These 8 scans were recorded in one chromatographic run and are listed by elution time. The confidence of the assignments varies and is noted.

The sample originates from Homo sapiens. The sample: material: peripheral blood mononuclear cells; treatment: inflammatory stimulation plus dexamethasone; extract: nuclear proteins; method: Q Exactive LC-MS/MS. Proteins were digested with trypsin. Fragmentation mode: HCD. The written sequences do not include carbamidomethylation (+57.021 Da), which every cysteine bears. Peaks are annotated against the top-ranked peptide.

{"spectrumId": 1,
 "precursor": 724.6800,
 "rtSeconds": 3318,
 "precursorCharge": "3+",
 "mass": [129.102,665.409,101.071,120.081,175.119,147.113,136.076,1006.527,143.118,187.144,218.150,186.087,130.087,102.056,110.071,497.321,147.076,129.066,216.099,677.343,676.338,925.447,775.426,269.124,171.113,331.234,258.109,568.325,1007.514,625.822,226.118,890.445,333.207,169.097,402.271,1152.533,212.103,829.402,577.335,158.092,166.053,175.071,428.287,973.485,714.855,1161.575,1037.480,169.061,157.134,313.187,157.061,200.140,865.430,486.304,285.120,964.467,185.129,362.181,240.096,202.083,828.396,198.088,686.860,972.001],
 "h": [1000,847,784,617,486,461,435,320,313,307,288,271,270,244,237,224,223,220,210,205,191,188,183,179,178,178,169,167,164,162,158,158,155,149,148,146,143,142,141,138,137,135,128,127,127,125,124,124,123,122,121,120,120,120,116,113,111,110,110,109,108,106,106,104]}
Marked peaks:
mz,ion
147.11,y1 +K
218.15,y2 +A
331.23,y3 +L
402.27,y4 +A
775.43,y8
175.07,b2 +SS
129.10,y1-H2O
130.09,y1-NH3
200.14,y2-H2O
157.06,b2-H2O
285.12,b3-H2O
147.08,a2
198.09,int(GAS-H2O)
216.10,int(GAS)
313.19,int(QAL)
101.07,Imm-Q
120.08,Imm-F
Likeliest peptide: SSQGASNFDKLM[Oxidation]DGTSQALAK (confidence 0.90)
Protein's organism: Homo sapiens

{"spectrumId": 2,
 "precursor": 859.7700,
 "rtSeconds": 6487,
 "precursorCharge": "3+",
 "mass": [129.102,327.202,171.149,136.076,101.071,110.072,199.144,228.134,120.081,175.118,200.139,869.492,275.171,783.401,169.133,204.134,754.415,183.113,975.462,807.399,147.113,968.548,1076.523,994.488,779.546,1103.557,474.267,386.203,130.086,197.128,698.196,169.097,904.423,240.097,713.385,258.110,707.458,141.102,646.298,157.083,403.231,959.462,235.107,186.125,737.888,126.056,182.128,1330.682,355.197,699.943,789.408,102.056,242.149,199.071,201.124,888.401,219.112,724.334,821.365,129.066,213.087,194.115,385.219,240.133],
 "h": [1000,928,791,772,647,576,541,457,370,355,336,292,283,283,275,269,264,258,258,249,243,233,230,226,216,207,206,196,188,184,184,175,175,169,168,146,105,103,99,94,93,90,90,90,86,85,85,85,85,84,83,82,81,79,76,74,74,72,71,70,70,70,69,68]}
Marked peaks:
mz,ion
147.11,y1 +K
204.13,y2 +G
275.17,y3 +A
403.23,y4 +Q
474.27,y5 +A
789.41,y8 +SEV
904.42,y9 +D
975.46,y10 +A
1103.56,y11 +K
1330.68,y13 +NL
959.46,y18^2
1076.52,y20^2 +YA
199.14,b2 +VV
327.20,b3 +Q
129.10,y1-H2O
130.09,y1-NH3
186.13,y2-H2O
385.22,y4-H2O
386.20,y4-NH3
713.39,y14-H2O^2
994.49,b18-NH3^2
171.15,a2
129.07,int(AG)
200.14,int(KA)
228.13,int(VQ)
235.11,int(YA)
101.07,Imm-Q
102.06,Imm-E
136.08,Imm-Y
Likeliest peptide: VVQVYADTQ[Deamidated]EINLKADSEVAQAGK (confidence 0.80); VVQVYADTQEIN[Deamidated]LKADSEVAQAGK (confidence 0.15)
Protein's organism: Homo sapiens

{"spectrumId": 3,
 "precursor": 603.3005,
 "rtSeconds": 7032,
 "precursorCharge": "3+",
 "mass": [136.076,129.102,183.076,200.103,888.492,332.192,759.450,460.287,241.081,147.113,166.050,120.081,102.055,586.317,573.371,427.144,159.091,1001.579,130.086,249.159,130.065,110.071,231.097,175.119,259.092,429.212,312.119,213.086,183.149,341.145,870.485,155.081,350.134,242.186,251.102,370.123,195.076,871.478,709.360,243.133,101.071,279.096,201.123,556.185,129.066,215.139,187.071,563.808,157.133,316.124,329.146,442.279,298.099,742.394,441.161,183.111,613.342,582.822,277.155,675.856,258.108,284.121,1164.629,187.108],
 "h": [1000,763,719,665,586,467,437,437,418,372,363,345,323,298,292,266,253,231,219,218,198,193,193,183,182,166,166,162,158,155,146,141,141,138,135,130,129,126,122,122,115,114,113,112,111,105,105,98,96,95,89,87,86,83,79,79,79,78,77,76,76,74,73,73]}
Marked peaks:
mz,ion
147.11,y1 +K
332.19,y3 +GQ
460.29,y4 +K
573.37,y5 +L
759.45,y6 +W
888.49,y7 +E
1001.58,y8 +I
1164.63,y9 +Y
582.82,y9^2
675.86,y11^2 +AD
200.10,b2 +AQ
329.15,b3 +E
129.10,y1-H2O
130.09,y1-NH3
442.28,y4-H2O
870.49,y7-H2O
183.08,b2-NH3
312.12,b3-NH3
441.16,b4-NH3
187.07,int(AD)
215.14,int(IE-CO)
231.10,int(EE-CO)
241.08,int(EE-H2O)
242.19,int(LK)
243.13,int(IE)
249.16,int(YI-CO)
251.10,int(DY-CO)
258.11,int(QE)
259.09,int(EE)
277.16,int(YI)
279.10,int(DY)
350.13,int(ADY)
429.21,int(IEW)
101.07,Imm-Q
102.06,Imm-E
136.08,Imm-Y
159.09,Imm-W
Likeliest peptide: AQEEADYIEWLKGQK (confidence 0.99)
Protein's organism: Homo sapiens

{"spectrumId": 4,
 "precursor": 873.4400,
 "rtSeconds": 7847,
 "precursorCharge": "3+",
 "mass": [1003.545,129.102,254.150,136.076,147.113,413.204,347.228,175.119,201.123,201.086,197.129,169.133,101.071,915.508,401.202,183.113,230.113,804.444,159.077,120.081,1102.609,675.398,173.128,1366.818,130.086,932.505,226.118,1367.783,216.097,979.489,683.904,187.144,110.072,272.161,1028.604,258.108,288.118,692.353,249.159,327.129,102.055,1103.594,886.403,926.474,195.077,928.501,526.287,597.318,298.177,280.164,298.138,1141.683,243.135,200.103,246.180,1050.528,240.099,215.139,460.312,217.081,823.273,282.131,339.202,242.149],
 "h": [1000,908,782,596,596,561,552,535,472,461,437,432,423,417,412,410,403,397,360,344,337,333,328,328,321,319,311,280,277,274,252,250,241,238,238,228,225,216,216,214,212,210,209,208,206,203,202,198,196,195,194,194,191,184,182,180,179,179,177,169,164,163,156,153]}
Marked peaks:
mz,ion
147.11,y1 +K
246.18,y2 +V
347.23,y3 +T
460.31,y4 +L
675.40,y6 +NT
804.44,y7 +E
932.51,y8 +Q
1003.55,y9 +A
1102.61,y10 +V
201.12,b2 +LS
272.16,b3 +A
401.20,b4 +E
597.32,b6 +PV
926.47,b9 +TDL
129.10,y1-H2O
130.09,y1-NH3
183.11,b2-H2O
254.15,b3-H2O
173.13,a2
280.16,int(PVT-H2O)
288.12,int(SAE)
298.14,int(AEP)
298.18,int(PVT)
413.20,int(PVTD)
526.29,int(PVTDL)
101.07,Imm-Q
102.06,Imm-E
Likeliest peptide: LSAEPVTDLSASDTQ[Deamidated]VAQENTLTVK (confidence 0.90); LSAEPVTDLSASDTQVAQENTLTVK via the M+1 peak (confidence 0.10)
Protein's organism: Homo sapiens

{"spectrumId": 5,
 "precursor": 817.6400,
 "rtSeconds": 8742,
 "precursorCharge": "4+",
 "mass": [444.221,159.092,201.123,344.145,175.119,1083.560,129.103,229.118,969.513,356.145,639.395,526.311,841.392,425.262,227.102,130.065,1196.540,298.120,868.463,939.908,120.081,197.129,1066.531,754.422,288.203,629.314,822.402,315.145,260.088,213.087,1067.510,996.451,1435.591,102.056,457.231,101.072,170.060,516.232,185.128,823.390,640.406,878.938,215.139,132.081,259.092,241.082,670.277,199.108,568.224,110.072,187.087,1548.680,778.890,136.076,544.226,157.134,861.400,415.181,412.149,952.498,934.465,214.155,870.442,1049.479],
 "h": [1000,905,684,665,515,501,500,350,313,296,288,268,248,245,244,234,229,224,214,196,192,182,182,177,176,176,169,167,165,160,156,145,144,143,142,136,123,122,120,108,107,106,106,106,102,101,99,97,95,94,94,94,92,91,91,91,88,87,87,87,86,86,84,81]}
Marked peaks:
mz,ion
175.12,y1 +R
288.20,y2 +L
425.26,y3 +H
526.31,y4 +T
639.40,y5 +L
754.42,y6 +D
868.46,y7 +N
969.51,y8 +T
1083.56,y9 +N
778.89,y14^2
822.40,y15^2 +S
878.94,y16^2 +L
629.31,b5
841.39,b7 +PD
1196.54,b10 +PEE
952.50,y8-NH3
1066.53,y9-NH3
870.44,y16-NH3^2
934.47,y17-NH3^2
823.39,b7-H2O
1049.48,b9-H2O
197.13,int(TL-H2O)
199.11,int(EP-CO)
201.12,int(LS)
213.09,int(PD)
215.14,int(TL)
227.10,int(EP)
229.12,int(DL)
241.08,int(EE-H2O)
259.09,int(EE)
260.09,int(SGD)
315.15,int(WQ)
356.15,int(EEP)
516.23,int(KEEE)
568.22,int(PDPEE)
101.07,Imm-Q
102.06,Imm-E
110.07,Imm-H
159.09,Imm-W
Likeliest peptide: IKEEEPDPEEWQLSGDSTLNTNDLTHLR via the M+1 peak (confidence 0.65); IKEEEPDPEEWQ[Deamidated]LSGDSTLNTNDLTHLR (confidence 0.20)
Protein's organism: Homo sapiens

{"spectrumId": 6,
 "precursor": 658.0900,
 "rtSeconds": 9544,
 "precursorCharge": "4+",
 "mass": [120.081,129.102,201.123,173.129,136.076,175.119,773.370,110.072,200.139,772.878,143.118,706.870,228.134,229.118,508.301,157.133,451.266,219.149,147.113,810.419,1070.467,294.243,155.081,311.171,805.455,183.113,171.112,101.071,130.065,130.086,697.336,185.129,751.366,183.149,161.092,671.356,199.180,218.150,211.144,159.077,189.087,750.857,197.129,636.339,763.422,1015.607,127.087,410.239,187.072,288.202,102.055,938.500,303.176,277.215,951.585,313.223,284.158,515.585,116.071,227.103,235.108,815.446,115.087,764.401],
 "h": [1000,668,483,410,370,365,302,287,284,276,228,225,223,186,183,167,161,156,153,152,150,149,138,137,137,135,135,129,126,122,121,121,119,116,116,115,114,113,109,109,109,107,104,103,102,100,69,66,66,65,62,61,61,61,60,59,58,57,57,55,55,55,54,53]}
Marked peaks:
mz,ion
175.12,y1 +R
288.20,y2 +I
451.27,y3 +Y
697.34,y5 +MD
810.42,y6 +I
938.50,y7 +K
772.88,y13^2
515.59,y13^3
228.13,b2 +NL
311.17,b3-H2O
410.24,b4-H2O
200.14,a2
102.06,Imm-E
110.07,Imm-H
136.08,Imm-Y
Likeliest peptide: NLTVILSDASAPGEGEHKIMDYIR (confidence 0.90)
Protein's organism: Homo sapiens

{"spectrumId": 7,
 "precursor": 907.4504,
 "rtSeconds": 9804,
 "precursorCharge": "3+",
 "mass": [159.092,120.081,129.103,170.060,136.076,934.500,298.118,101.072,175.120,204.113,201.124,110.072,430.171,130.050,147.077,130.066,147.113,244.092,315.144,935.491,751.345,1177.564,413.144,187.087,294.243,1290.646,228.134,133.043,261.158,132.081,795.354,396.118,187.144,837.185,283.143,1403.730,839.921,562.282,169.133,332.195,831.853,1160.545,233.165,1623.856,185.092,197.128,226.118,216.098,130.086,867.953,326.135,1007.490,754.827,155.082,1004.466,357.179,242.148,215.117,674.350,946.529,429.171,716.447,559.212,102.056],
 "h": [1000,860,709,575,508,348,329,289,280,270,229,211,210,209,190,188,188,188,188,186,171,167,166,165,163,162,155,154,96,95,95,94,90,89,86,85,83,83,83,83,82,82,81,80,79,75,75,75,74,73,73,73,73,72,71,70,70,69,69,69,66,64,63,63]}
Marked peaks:
mz,ion
147.11,y1 +K
261.16,y2 +N
332.20,y3 +A
562.28,y5 +TE
934.50,y8 +PFK
1177.56,y10 +NE
1290.65,y11 +I
1403.73,y12 +I
315.14,b2 +WQ
430.17,b3 +D
129.10,y1-H2O
130.09,y1-NH3
1160.55,y10-NH3
298.12,b2-NH3
413.14,b3-NH3
357.18,int(QDI)
429.17,int(QNDA)
674.35,int(PFKTEA)
101.07,Imm-Q
102.06,Imm-E
120.08,Imm-F
159.09,Imm-W
Likeliest peptide: WQDIQNDAQFAIINEPFKTEANK (confidence 0.90)
Protein's organism: Homo sapiens

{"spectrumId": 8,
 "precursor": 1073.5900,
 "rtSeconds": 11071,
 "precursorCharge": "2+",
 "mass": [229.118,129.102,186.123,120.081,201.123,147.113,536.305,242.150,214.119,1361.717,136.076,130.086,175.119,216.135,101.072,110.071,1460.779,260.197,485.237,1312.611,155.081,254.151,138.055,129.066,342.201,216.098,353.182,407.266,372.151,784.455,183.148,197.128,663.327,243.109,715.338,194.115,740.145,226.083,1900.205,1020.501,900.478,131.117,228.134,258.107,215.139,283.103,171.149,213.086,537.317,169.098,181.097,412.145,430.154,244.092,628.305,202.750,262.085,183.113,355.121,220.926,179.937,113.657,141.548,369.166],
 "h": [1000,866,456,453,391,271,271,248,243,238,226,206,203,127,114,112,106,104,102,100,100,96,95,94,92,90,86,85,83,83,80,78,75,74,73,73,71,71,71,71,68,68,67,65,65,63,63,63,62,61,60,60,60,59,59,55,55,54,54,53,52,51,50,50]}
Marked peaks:
mz,ion
147.11,y1 +K
260.20,y2 +L
407.27,y3 +F
536.31,y4 +E
1361.72,y11
1460.78,y12 +V
229.12,b2 +VE
342.20,b3 +L
784.46,b7
129.10,y1-H2O
130.09,y1-NH3
201.12,a2
372.15,int(NQE)
485.24,int(LNQE)
101.07,Imm-Q
120.08,Imm-F
Likeliest peptide: VELQSKVDLLNQEIEFLK via the M+1 peak (confidence 0.70); VELQ[Deamidated]SKVDLLNQEIEFLK (confidence 0.15)
Protein's organism: Homo sapiens